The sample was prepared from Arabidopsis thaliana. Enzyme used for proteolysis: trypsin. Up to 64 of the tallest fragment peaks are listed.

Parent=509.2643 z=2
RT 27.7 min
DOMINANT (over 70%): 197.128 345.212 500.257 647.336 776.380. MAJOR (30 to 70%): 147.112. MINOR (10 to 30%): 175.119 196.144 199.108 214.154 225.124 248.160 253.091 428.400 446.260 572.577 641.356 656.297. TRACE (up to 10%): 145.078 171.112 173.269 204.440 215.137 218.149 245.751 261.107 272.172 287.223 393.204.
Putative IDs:
- QLESNTPTK (firm)
Monoisotopic mass: 1016.5138 Da
Backbone bonds with an ion: 6 of 8
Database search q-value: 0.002
Observed mass: 1016.514 Da
Assignments: 147.112 y1+; 248.160 y2+; 345.212 y3+; 446.260 y4+; 647.336 y6+; 776.380 y7+; 225.124 b2-NH3+; 214.154 a2+; 500.257 precursor-H2O++; 171.112 internal-TP-CO; 199.108 internal-TP